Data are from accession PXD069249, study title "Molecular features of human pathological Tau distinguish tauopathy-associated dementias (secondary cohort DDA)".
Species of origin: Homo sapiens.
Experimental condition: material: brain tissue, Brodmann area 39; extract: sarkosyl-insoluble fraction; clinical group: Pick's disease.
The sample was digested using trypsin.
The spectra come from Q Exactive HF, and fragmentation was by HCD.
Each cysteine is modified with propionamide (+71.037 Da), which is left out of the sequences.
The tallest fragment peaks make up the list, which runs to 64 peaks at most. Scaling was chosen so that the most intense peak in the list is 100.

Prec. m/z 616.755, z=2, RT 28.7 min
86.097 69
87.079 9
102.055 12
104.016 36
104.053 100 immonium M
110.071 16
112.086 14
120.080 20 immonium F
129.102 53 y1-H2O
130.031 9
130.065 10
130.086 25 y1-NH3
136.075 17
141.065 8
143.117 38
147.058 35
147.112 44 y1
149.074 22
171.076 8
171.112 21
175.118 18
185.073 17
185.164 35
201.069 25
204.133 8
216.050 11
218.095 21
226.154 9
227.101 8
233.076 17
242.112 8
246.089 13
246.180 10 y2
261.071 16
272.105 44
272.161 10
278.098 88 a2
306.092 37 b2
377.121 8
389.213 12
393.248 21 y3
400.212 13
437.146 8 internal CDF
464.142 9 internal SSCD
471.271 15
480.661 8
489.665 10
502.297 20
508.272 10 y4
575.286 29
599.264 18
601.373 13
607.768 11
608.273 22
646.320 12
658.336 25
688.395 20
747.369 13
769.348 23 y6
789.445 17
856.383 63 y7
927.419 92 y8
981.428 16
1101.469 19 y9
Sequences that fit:
#1 MCASSCDFVK, 0.90
Molecular formula: C50H81N13O17S3
Bond coverage: 8 of 9
Protein match: Lymphocyte antigen 6H (LY6H, O94772)
Position in protein: 72-81
Protein's organism: Homo sapiens
Observed mass: 1231.495 Da
Order taken from the database: S5-C6